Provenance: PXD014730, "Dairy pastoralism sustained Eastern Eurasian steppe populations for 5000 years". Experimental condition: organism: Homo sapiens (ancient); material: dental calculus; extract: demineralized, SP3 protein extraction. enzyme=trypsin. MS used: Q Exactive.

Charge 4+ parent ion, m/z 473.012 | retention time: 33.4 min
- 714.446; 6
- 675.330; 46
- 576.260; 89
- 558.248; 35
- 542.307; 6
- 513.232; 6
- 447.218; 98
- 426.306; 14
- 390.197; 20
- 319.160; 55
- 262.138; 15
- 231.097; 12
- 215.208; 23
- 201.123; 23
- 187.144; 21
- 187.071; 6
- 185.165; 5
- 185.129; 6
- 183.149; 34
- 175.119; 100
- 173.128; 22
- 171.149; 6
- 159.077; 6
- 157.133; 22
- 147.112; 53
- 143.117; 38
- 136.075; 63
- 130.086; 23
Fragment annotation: 147.112 [y1 +K], 262.138 [y2 +D], 319.160 [y3 +G], 390.197 [y4 +A], 447.218 [y5 +G], 576.260 [y6 +E], 675.330 [y7 +V], 426.306 [b4], 130.086 [y1-17], 558.248 [y6-18], 542.307 [b10-18^2], 159.077 [internal EG-28], 173.128 [internal VT-28], 187.071 [internal EG], 201.123 [internal VT], 231.097 [internal ET]
Top candidate: KVVVTKDETTIVEGAGDK (0.45); KVVVTKDETTLVEGAGDK (0.45)
Mass alone cannot separate the I and L versions.
Neutral mass: 1888.019 Da